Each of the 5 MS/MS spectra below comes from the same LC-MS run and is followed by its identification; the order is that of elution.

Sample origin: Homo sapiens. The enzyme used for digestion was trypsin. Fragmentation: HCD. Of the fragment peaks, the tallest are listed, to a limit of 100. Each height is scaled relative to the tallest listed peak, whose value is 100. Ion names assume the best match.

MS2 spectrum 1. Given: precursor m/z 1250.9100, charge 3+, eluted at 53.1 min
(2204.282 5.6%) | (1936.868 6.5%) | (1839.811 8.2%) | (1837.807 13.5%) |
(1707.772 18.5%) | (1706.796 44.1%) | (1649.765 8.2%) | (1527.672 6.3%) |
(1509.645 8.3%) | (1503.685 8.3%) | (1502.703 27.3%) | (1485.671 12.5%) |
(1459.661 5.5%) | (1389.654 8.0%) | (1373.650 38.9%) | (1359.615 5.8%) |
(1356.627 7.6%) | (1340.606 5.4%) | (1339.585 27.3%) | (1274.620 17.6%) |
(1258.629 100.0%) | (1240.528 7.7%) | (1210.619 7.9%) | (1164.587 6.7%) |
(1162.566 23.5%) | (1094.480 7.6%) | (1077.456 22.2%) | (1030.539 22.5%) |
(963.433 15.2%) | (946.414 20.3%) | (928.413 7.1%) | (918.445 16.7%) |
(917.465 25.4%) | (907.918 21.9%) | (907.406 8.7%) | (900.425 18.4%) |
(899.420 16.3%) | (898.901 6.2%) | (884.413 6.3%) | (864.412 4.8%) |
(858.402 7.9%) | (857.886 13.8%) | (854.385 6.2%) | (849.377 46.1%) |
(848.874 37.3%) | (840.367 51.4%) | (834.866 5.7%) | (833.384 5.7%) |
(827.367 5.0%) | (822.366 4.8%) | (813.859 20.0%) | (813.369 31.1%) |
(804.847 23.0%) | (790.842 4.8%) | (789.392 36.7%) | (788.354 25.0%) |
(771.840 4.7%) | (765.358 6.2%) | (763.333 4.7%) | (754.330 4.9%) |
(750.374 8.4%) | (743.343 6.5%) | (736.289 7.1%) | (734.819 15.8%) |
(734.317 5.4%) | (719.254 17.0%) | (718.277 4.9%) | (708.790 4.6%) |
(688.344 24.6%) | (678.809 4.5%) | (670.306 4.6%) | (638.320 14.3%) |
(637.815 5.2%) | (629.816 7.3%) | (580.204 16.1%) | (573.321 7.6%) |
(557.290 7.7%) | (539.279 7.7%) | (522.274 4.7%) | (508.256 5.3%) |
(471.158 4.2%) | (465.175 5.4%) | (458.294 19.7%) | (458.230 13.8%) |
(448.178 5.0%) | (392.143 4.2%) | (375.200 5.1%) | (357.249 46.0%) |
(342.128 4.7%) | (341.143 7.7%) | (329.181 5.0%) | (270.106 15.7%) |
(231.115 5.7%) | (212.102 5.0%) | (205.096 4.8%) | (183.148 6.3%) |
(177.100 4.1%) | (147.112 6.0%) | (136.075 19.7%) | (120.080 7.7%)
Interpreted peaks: 147.112: y1+, 357.249: y3+, 458.294: y4+, 573.321: y5+, 688.344: y6+, 789.392: y7+, 917.465: y8+, 1030.539: y9+, 1258.629: y11+, 629.816: y11++, 1373.650: y12+, 1502.703: y13+, 1649.765: y14+, 1706.796: y15+, 1837.807: y16+, 1936.868: y17+, 736.289: b6+, 963.433: b8+, 1094.480: b9+, 1356.627: b11+, 678.809: b11++, 1485.671: b12+, 743.343: b12++, 771.840: b13++, 822.366: b14++, 857.886: b15++, 907.406: b16++, 900.425: y8-NH3+, 718.277: b6-H2O+, 719.254: b6-NH3+, 946.414: b8-NH3+, 1077.456: b9-NH3+, 1240.528: b10-NH3+, 1339.585: b11-NH3+, 670.306: b11-NH3++, 734.317: b12-H2O++, 734.819: b12-NH3++, 763.333: b13-NH3++, 813.369: b14-H2O++, 813.859: b14-NH3++, 848.874: b15-H2O++, 849.377: b15-NH3++, 898.901: b16-NH3++, 177.100: int GF-CO, 205.096: int GF, 231.115: int VM, 329.181: int GTAV, 342.128: int EDP, 392.143: int FED, 465.175: int MGFE, 522.274: int KVMY, 120.080: immonium F, 136.075: immonium Y
Match: QSNYNEKVMYVEGTAVVMGFEDPMLQTDDTPIK as its M+1 isotope (0.90)
Calculated mass: 3748.7311 Da; Source protein: Ubiquitin carboxyl-terminal hydrolase MINDY-3 (MINDY3, Q9H8M7); Residues: 390-422

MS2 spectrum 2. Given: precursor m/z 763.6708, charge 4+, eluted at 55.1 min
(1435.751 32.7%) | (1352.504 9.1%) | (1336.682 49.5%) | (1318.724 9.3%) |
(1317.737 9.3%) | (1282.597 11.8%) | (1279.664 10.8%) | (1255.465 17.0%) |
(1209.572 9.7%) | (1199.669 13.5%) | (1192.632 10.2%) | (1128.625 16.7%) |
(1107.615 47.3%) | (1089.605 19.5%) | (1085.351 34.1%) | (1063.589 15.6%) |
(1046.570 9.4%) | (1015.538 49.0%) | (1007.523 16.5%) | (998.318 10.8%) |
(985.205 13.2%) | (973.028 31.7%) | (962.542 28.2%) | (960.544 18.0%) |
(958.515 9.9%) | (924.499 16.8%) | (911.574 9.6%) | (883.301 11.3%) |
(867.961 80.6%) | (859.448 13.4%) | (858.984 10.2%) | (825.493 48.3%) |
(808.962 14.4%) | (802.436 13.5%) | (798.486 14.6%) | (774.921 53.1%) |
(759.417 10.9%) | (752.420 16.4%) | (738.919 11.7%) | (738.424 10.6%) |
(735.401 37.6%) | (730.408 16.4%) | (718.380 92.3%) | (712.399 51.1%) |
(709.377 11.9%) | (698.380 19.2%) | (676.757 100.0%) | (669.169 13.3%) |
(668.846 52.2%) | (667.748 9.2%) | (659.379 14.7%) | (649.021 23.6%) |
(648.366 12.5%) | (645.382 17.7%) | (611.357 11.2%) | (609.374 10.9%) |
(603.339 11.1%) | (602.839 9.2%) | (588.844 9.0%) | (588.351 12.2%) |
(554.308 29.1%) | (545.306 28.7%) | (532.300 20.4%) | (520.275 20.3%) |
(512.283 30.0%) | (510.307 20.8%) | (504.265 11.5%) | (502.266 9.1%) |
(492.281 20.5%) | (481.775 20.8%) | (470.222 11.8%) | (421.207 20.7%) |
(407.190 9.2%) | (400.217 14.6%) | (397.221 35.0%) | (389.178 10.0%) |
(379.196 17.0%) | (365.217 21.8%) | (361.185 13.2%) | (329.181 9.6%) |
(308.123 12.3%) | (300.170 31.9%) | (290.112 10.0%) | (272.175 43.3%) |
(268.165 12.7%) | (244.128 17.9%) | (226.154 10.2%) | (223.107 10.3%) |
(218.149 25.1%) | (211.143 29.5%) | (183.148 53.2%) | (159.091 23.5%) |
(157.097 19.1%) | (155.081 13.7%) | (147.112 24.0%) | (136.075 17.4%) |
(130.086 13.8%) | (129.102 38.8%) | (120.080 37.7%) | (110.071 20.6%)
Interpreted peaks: 147.112: y1+, 218.149: y2+, 365.217: y3+, 512.283: y4+, 611.357: y5+, 712.399: y6+, 962.542: y8+, 481.775: y8++, 1063.589: y9+, 532.300: y9++, 1192.632: y10+, 1279.664: y11+, 1336.682: y12+, 668.846: y12++, 1435.751: y13+, 718.380: y13++, 774.921: y14++, 867.961: y15++, 924.499: y16++, 973.028: y17++, 649.021: y17+++, 1046.570: y18++, 157.097: b2+, 244.128: b3+, 407.190: b4+, 520.275: b5+, 648.366: b6+, 735.401: b7+, 960.544: b9+, 1107.615: b10+, 554.308: b10++, 602.839: b11++, 659.379: b12++, 752.420: b13++, 808.962: b14++, 130.086: y1-NH3+, 709.377: y13-H2O++, 859.448: y15-NH3++, 389.178: b4-H2O+, 502.266: b5-H2O+, 1089.605: b10-H2O+, 545.306: b10-H2O++, 129.102: a2+, 379.196: a4+, 492.281: a5+, 759.417: parent-NH3++++, 183.148: int PI-CO, 211.143: int PI, 226.154: int PK, 272.175: int IW-CO, 290.112: int GSY-H2O, 300.170: int IW, 308.123: int GSY, 397.221: int PIW, 421.207: int GSYL, 510.307: int PIWI, 609.374: int PIWIV, 110.071: immonium H, 120.080: immonium F, 136.075: immonium Y, 159.091: immonium W, 603.339: b11++ iso1
Match: VGSYLKSPKFPIWIVGSETHLTVFFAK (0.99)
Calculated mass: 3050.6634 Da; Source protein: Ubiquitin carboxyl-terminal hydrolase MINDY-3 (MINDY3, Q9H8M7); Residues: 268-294

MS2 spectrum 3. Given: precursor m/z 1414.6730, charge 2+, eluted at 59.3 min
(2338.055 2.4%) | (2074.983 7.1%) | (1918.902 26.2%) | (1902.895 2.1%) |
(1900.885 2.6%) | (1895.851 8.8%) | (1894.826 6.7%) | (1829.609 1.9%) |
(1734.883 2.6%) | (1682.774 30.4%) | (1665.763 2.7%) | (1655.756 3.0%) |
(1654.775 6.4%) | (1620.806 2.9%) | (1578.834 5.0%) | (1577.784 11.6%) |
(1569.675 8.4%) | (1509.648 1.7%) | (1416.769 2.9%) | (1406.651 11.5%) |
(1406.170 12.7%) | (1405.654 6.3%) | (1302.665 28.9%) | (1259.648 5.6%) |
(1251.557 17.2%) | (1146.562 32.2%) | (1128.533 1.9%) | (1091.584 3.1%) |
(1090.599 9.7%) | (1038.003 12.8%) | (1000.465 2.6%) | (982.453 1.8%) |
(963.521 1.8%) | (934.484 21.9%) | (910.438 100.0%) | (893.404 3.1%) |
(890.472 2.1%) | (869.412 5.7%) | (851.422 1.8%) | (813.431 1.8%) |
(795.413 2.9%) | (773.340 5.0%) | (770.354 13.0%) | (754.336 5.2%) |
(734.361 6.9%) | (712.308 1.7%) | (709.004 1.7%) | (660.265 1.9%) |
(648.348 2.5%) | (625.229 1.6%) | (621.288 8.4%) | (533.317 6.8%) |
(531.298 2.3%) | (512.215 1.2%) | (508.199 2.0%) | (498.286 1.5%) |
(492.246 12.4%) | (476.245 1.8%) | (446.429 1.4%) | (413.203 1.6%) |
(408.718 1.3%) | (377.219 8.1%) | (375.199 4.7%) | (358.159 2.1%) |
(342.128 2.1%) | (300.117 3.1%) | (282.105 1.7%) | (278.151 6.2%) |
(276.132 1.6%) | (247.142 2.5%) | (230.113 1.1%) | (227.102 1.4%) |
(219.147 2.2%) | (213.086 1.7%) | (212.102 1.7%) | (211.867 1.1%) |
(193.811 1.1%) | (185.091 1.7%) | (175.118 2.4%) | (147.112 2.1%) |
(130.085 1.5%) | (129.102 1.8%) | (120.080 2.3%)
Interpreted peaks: 147.112: y1+, 278.151: y2+, 377.219: y3+, 492.246: y4+, 621.288: y5+, 734.361: y6+, 934.484: y8+, 1146.562: y10+, 1259.648: y11+, 1577.784: y14+, 1918.902: y17+, 531.298: b4+, 795.413: b6+, 910.438: b7+, 1251.557: b10+, 1569.675: b13+, 1682.774: b14+, 1894.826: b16+, 129.102: y1-H2O+, 130.085: y1-NH3+, 1900.885: y17-H2O+, 893.404: b7-NH3+, 1665.763: b14-NH3+, 1654.775: a14+, 1405.654: parent-H2O++, 1406.170: parent-NH3++, 185.091: int DP-CO, 212.102: int QT-H2O, 213.086: int DP, 219.147: int VF-CO, 227.102: int PE, 230.113: int QT, 247.142: int VF, 276.132: int FQ, 282.105: int PDS-H2O, 300.117: int PDS, 342.128: int DPE, 358.159: int LED, 375.199: int VFQ, 413.203: int IPDS, 476.245: int VFQT, 508.199: int QTYD, 120.080: immonium F
Match: RVFQTYDPEDNGFIPDSLLEDVMK (0.99)
Calculated mass: 2827.3375 Da; Source protein: Ubiquitin carboxyl-terminal hydrolase MINDY-3 (MINDY3, Q9H8M7); Residues: 310-333

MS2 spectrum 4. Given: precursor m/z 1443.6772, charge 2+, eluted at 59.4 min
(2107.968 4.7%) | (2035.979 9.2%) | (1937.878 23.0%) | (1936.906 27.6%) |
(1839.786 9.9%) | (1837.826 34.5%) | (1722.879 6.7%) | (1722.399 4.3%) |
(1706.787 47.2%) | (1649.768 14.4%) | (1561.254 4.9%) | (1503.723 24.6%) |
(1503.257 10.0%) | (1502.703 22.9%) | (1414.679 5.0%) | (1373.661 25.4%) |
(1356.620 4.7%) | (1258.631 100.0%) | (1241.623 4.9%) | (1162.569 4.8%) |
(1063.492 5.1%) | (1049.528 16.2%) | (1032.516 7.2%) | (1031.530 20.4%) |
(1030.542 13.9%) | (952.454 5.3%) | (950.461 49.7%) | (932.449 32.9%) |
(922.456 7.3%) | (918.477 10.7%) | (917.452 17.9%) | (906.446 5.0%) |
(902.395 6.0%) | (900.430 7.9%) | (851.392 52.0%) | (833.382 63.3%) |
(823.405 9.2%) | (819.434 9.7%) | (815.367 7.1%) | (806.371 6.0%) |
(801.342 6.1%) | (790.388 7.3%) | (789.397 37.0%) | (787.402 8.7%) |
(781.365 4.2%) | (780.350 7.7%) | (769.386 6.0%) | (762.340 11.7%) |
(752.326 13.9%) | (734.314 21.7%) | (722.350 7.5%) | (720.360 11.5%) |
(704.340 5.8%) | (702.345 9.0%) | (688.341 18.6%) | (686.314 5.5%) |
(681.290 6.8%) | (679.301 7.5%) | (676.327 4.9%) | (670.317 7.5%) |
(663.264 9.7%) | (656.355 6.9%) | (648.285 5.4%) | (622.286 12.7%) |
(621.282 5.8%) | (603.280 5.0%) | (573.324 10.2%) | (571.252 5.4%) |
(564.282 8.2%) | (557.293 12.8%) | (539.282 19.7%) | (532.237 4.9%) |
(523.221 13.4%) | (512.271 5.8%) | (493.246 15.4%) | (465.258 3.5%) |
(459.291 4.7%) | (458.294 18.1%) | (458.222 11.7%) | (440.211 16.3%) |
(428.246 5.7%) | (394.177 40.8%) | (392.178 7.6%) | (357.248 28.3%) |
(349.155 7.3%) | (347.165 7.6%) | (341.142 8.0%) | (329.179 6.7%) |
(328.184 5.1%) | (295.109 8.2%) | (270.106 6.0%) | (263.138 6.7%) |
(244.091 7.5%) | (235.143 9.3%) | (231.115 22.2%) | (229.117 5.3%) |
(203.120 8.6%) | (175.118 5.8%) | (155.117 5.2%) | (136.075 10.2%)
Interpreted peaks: 357.248: y3+, 458.294: y4+, 573.324: y5+, 688.341: y6+, 789.397: y7+, 917.452: y8+, 1030.542: y9+, 1258.631: y11+, 1373.661: y12+, 1502.703: y13+, 1649.768: y14+, 1706.787: y15+, 1837.826: y16+, 1936.906: y17+, 2035.979: y18+, 231.115: b2+, 394.177: b3+, 493.246: b4+, 622.286: b5+, 679.301: b6+, 780.350: b7+, 851.392: b8+, 950.461: b9+, 1049.528: b10+, 900.430: y8-NH3+, 1356.620: y12-NH3+, 762.340: b7-H2O+, 833.382: b8-H2O+, 932.449: b9-H2O+, 1031.530: b10-H2O+, 1162.569: b11-H2O+, 203.120: a2+, 229.117: int VE, 235.143: int YV-CO, 263.138: int YV, 295.109: int MY, 329.179: int GTAV, 392.178: int YVE, 458.222: int LQTD, 523.221: int MYVE, 686.314: int PMLQTD, 136.075: immonium Y
Match: VMYVEGTAVVMGFEDPMLQTDDTPIK (0.99)
Calculated mass: 2885.3537 Da; Source protein: Ubiquitin carboxyl-terminal hydrolase MINDY-3 (MINDY3, Q9H8M7); Residues: 397-422

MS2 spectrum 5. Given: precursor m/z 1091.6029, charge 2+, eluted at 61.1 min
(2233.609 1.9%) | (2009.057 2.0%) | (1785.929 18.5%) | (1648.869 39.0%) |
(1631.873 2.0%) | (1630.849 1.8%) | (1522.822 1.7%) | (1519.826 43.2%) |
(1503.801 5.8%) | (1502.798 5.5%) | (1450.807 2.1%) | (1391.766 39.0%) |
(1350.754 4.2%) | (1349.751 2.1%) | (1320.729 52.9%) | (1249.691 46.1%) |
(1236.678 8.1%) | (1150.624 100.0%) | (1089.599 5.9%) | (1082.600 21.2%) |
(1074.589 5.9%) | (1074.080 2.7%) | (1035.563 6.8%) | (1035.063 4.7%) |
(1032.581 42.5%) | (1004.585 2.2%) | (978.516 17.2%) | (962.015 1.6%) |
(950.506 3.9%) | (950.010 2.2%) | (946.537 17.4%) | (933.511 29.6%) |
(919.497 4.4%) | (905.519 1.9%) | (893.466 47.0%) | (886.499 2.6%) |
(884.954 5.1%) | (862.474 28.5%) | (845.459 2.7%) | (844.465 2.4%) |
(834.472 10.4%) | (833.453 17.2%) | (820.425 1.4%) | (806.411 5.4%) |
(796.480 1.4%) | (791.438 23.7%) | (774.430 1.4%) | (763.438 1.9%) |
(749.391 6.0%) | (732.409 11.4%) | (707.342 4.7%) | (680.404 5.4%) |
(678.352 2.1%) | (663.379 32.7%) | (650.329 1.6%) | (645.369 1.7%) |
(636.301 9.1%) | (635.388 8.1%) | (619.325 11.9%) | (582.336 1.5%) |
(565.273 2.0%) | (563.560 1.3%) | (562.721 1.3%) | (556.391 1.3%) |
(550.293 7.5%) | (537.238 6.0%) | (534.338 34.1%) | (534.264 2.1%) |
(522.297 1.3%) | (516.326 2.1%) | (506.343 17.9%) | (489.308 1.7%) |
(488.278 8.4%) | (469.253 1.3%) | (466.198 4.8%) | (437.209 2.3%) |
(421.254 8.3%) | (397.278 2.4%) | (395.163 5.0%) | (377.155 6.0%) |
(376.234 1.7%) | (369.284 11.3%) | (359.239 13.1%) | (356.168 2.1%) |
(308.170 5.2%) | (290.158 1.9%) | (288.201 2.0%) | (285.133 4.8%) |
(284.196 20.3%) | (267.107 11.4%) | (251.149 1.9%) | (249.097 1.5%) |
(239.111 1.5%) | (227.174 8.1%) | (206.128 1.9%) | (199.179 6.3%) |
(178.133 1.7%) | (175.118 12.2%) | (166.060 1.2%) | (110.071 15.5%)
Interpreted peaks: 175.118: y1+, 288.201: y2+, 359.239: y3+, 488.278: y4+, 619.325: y5+, 732.409: y6+, 833.453: y7+, 946.537: y8+, 1150.624: y10+, 1249.691: y11+, 1320.729: y12+, 1391.766: y13+, 1519.826: y14+, 1648.869: y15+, 1785.929: y16+, 893.466: y16++, 950.010: y17++, 978.516: y18++, 1035.063: y19++, 227.174: b2+, 284.196: b3+, 397.278: b4+, 534.338: b5+, 663.379: b6+, 791.438: b7+, 862.474: b8+, 933.511: b9+, 1032.581: b10+, 1089.599: b11+, 1236.678: b12+, 1349.751: b13+, 1450.807: b14+, 1502.798: y14-NH3+, 1630.849: y15-H2O+, 884.954: y16-NH3++, 516.326: b5-H2O+, 645.369: b6-H2O+, 844.465: b8-H2O+, 199.179: a2+, 369.284: a4+, 506.343: a5+, 635.388: a6+, 763.438: a7+, 905.519: a9+, 1004.585: a10+, 1082.600: parent-H2O++, 239.111: int HE-CO, 249.097: int HE-H2O, 251.149: int IH, 267.107: int HE, 308.170: int GIH, 377.155: int HEQ-H2O, 395.163: int HEQ, 421.254: int LGIH, 437.209: int GIHE, 110.071: immonium H, 950.506: y17++ iso1, 1035.563: y19++ iso1, 1503.801: y14-NH3+ iso1
Match: LLGIHEQAAVGFLTLMEALR (0.99)
Calculated mass: 2181.1980 Da; Source protein: Ubiquitin carboxyl-terminal hydrolase MINDY-3 (MINDY3, Q9H8M7); Residues: 245-264